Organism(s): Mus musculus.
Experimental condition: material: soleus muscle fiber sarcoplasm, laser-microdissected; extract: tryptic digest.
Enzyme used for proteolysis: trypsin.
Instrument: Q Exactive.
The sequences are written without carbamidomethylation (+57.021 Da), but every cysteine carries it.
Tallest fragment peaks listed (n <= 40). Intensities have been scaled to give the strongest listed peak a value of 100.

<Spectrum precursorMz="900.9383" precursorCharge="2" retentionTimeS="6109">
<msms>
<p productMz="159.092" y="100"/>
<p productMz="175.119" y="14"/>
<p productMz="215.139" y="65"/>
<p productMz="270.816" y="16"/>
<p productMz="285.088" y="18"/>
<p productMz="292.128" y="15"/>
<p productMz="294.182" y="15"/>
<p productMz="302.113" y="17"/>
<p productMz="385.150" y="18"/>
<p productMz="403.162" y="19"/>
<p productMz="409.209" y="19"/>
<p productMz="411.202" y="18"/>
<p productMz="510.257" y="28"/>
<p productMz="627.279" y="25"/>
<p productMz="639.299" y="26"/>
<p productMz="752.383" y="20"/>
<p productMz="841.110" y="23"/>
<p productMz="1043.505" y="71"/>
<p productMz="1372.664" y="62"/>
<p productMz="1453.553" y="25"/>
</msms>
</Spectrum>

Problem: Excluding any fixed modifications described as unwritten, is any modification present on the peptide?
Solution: No, nothing to report.

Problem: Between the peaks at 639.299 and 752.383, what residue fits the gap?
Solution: Observed difference: 113.084. Matching residue: leucine or isoleucine (L/I). Residue mass: 113.084.

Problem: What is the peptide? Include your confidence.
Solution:
#1 ELWDTLYQLETDKF: high

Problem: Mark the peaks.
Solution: imm(W) at 159.092, a2 at 215.139, int YQ at 292.128, y2 at 294.182, int WD at 302.113, int WDT-H2O at 385.150, int WDT at 403.162, y3 at 409.209, b3-H2O at 411.202, y4 at 510.257, b5-H2O at 627.279, y5 at 639.299, y6 at 752.383, y8 at 1043.505, y11 at 1372.664

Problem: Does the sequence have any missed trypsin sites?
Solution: No cut occurred after K13, so the count is 1.

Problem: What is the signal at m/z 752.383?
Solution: The annotation at m/z 752.383 is y6, which stands for the last 6 residues (LETDKF), charge 1+.

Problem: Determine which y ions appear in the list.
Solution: y2, y3, y4, y5, y6, y8 and y11.